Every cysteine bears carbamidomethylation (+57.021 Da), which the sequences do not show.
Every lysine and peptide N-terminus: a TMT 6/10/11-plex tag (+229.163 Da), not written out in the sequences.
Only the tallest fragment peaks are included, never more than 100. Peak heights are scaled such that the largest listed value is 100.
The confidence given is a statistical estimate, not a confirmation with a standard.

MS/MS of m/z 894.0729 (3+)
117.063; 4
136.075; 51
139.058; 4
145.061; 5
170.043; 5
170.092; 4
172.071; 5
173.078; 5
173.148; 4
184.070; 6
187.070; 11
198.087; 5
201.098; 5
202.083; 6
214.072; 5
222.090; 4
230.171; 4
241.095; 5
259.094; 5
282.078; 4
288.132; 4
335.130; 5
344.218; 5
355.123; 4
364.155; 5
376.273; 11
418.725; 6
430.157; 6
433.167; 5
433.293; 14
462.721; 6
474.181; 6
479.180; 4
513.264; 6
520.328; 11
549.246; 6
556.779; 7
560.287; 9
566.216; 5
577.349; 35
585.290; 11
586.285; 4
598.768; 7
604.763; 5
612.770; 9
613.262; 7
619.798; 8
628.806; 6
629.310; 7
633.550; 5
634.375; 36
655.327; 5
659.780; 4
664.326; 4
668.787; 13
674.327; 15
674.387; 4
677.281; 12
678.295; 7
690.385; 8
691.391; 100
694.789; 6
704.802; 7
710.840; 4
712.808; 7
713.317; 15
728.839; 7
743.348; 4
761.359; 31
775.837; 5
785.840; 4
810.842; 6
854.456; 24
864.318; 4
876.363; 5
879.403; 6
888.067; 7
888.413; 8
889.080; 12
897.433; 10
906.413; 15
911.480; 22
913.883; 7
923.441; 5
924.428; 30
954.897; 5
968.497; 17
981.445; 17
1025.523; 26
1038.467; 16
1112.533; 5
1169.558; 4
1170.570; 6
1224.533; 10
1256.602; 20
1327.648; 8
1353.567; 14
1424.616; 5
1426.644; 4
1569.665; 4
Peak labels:
* 376.273 = y1 +K
* 433.293 = y2 +G
* 520.328 = y3 +S
* 577.349 = y4 +G
* 634.375 = y5 +G
* 691.391 = y6 +G
* 854.456 = y7 +Y
* 911.480 = y8 +G
* 968.497 = y9 +G
* 1025.523 = y10 +G
* 513.264 = y10++
* 1112.533 = y11 +S
* 556.779 = y11++
* 1169.558 = y12 +G
* 585.290 = y12++
* 1256.602 = y13 +S
* 628.806 = y13++
* 1327.648 = y14 +A
* 664.326 = y14++
* 728.839 = y15++ +E
* 344.218 = b2 +GG
* 560.287 = b4 +ES
* 674.327 = b6 +GG
* 761.359 = b7 +S
* 924.428 = b8 +Y
* 981.445 = b9 +G
* 1038.467 = b10 +G
* 1224.533 = b12 +GE
* 1353.567 = b13 +E
* 1424.616 = b14 +A
* 418.725 = y7-H2O++
* 619.798 = y13-H2O++
* 655.327 = y14-H2O++
* 743.348 = b7-H2O
* 906.413 = b8-H2O
* 888.067 = precursor-H2O+++
* 888.413 = precursor-NH3+++
* 145.061 = int. SG
* 172.071 = int. GGG
* 184.070 = int. SGG-H2O
* 187.070 = int. GE
* 202.083 = int. SGG
* 259.094 = int. EE
* 136.075 = Imm-Y
* 230.171 = intact tag
* 629.310 = y13++ iso1
Peptide matches:
1) GGESGGSYGGGEEASGSGGGYGGGSGK (confident)
Modifications: only the fixed ones
Monoisotopic mass: 2679.2050 Da
Mass error: -3.0 ppm
Intensity explained: 68%
Bonds covered: 22 of 26
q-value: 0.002
Specificity: one end was not made by the enzyme
Residues whose order the peaks leave open: G1-G2, E3-S4, G11-E12

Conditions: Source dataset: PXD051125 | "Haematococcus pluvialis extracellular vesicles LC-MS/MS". The study profiles the proteins of extracellular vesicles isolated from the culture medium of the microalga Haematococcus pluvialis at three growth stages (green vegetative motile, green nonmotile, red nonmotile cyst), grown under high light and sodium acetate stress. Two biological replicates per stage were TMT-labelled, pooled, and fractionated by HPLC before LC-MS/MS. Conditions of this sample: organism: Haematococcus pluvialis; material: extracellular vesicles from culture medium; treatment: high light (350 µmol/m2/s) and sodium acetate (45 mM) stress; extract: exosome protein extraction kit, tryptic peptides; method: TMT labelling, HPLC fractionation, LC-MS/MS. Digestion: trypsin.